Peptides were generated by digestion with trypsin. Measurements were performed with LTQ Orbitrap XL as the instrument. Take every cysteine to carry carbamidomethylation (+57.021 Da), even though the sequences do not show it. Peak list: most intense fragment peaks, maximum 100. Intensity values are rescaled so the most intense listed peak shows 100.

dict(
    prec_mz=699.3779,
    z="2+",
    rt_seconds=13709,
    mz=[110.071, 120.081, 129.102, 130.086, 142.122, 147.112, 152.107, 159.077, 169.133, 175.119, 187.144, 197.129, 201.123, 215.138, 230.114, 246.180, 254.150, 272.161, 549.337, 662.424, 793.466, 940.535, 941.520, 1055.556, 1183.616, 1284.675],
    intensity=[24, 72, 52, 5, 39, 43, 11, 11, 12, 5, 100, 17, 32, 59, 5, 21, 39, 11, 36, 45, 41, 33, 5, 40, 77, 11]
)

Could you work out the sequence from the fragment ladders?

Taking the precursor at m/z 699.3779 with its charge of 2+, we get a neutral mass of 1396.741 Da.

y series | from C-terminus | start H2O + H+ (19.018):
y1 147.112: +128.094 = K
y2 246.180: +99.068 = V
y ion 549.337: +303.157 = perhaps F + R (order unknown)
y ion 662.424: +113.087 = L/I
y ion 793.466: +131.042 = M
y ion 940.535: +147.069 = F
y ion 1055.556: +115.021 = D
y ion 1183.616: +128.060 = perhaps Q, or A + G (order unknown)
y ion 1284.675: +101.059 = T
From: last y ion; to: whole peptide (MH+); difference: 113.07 = L/I

b series (read from the N-terminus; start 1.007, a proton):
b2 215.138: +214.131 = perhaps L/I + T (order unknown)
b3 272.161: +57.023 = G

From b 272.161, y 1055.556 and the neutral mass: 71.04 = A

From these steps alone: LTGADFML[303.157 Da]VK. Mass does not tell L from I, so L stands for either.

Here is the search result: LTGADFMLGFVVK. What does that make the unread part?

GFV accounts for the 303.157 gap (calc. 303.158).
Whole peptide: calculated 1396.742 Da, measured 1396.741.

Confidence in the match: very high
Marked peaks: immonium F (120.081), y1-H2O (129.102), y1-NH3 (130.086), y1 (147.112), internal TG (159.077), a2 (187.144), b2-H2O (197.129), b2 (215.138), internal TGA (230.114), y2 (246.180), b3-H2O (254.150), b3 (272.161), y5 (549.337), y6 (662.424), y7 (793.466), y8 (940.535), y9 (1055.556), y11 (1183.616), y12 (1284.675)